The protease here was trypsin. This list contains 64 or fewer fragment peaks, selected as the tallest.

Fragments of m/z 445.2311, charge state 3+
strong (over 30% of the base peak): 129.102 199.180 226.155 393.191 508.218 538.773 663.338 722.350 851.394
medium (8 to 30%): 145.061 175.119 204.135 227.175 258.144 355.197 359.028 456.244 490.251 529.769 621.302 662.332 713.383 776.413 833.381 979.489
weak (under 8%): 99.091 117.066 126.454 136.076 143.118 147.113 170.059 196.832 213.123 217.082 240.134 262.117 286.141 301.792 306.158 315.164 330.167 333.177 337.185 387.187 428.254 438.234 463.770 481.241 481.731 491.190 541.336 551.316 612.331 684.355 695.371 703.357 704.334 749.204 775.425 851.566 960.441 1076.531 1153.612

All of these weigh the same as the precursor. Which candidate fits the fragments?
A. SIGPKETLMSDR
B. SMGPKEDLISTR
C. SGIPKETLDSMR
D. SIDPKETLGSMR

Selected: C, SGIPKETLDSMR. Matched b and y ions stand at 13 for A, 2 for B, 16 for C and 3 for D.

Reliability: near certain
Marked peaks:
- 117.066: a(2)
- 145.061: b(2)
- 175.119: y(1)
- 226.155: internal PK
- 240.134: b(3)-H2O
- 258.144: b(3)
- 306.158: y(2)
- 330.167: internal TLD
- 337.185: b(4)-H2O
- 355.197: b(4)
- 393.191: y(3)
- 456.244: internal PKET
- 481.241: y(8)-H2O(2+)
- 481.731: y(8)-NH3(2+)
- 490.251: y(8)(2+)
- 491.190: y(4)-NH3
- 508.218: y(4)
- 529.769: y(9)-H2O(2+)
- 538.773: y(9)(2+)
- 612.331: b(6)
- 621.302: y(5)
- 684.355: internal PKETLD
- 695.371: b(7)-H2O
- 704.334: y(6)-H2O
- 713.383: b(7)
- 722.350: y(6)
- 833.381: y(7)-H2O
- 851.394: y(7)
- 979.489: y(8)
- 1076.531: y(9)